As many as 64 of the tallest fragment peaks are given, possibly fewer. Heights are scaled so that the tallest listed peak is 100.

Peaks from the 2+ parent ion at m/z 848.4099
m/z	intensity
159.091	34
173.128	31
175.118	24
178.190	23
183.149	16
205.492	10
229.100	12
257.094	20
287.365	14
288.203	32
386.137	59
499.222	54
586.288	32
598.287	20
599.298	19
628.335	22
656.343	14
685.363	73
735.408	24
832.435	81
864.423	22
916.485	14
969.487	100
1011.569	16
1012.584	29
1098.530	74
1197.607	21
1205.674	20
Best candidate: C(pyrocam)LELVEHFGPNELR
Assignment confidence: leaning, 75%
Precursor neutral mass: 1694.805 Da
Marked peaks:
y1: 175.118
a2: 229.100
b2: 257.094
y2: 288.203
b3: 386.137
b4: 499.222
b5: 598.287
y10 2+: 599.298
y5: 628.335
y6: 685.363
y7: 832.435
y8: 969.487
y9: 1098.530
y10: 1197.607

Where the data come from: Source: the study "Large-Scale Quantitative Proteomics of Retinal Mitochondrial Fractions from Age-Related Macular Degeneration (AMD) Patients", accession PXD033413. Species: Homo sapiens. Sample conditions: material: retinal pigment epithelium, organelle-enriched fraction; clinical group: no AMD (Minnesota Grading System stage 1). The proteins had been digested by trypsin. The mass spectrometer was Orbitrap Fusion Lumos.